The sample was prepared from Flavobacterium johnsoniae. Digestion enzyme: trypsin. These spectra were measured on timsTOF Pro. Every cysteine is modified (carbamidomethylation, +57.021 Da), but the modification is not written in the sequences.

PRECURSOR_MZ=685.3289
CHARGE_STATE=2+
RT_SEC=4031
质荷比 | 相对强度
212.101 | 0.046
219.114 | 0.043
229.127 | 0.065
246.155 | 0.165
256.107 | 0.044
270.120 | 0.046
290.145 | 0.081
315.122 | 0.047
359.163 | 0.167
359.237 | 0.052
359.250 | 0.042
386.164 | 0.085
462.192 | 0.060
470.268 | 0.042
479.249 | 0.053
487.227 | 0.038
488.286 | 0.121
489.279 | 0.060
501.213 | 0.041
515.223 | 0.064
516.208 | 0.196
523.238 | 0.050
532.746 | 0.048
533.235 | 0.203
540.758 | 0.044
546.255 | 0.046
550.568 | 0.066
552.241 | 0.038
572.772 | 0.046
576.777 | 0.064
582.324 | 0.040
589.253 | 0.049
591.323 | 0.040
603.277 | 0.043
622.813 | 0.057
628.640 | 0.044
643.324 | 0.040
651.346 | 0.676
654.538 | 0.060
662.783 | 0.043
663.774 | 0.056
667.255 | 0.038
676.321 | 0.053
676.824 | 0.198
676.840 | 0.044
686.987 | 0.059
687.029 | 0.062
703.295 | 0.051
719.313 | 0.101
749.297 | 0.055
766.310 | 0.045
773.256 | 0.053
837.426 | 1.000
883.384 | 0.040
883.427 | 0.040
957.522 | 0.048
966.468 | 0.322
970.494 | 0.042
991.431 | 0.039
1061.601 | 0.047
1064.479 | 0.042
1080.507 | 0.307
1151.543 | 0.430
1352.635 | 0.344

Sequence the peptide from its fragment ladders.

Precursor m/z 685.3289, charge 2+, neutral mass 1368.643 Da.

y ions: C-terminus first, starting mass water plus a proton (19.018):
y2 246.155: +227.137 = a gap that fits A + R, or L/I + N, or Q + V (order open)
y3 359.237: +113.082 = L/I
y4 488.286: +129.049 = E
y5 651.346: +163.060 = Y
y6 837.426: +186.080 = W
y7 966.468: +129.042 = E
y8 1080.507: +114.039 = N
y9 1151.543: +71.036 = A
Taking the last y ion from MH+ leaves 218.11 = a gap that fits A + F (order open)

Stepping through the b ions from the N-terminus, beginning from a proton (1.007):
b2 219.114: +218.107 = a gap that fits A + F (order open)
b3 290.145: +71.031 = A
b5 533.235: +243.090 = a gap that fits D + Q, or E + N, or G + W (order open)
b6 719.313: +186.078 = W

The steps fix {218.107}ANEWYEL{227.137}, where a mass stands for residues that they leave open. L is written for L/I.

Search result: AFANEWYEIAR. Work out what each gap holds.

218.107 = AF (calculated 218.106)
227.137 = AR (calculated 227.138)
The peptide's calculated mass is 1368.646 Da.

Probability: 99%
Peak labels: b2 219.11, y2-NH3 229.13, y2 246.16, b3 290.15, y3 359.24, y4-H2O 470.27, y4 488.29, b5-H2O 515.22, b5-NH3 516.21, b5 533.24, y8^2 540.76, y5 651.35, prec-H2O^2 676.32, prec-NH3^2 676.82, b6 719.31, y6 837.43, y7 966.47, y8 1080.51, y9 1151.54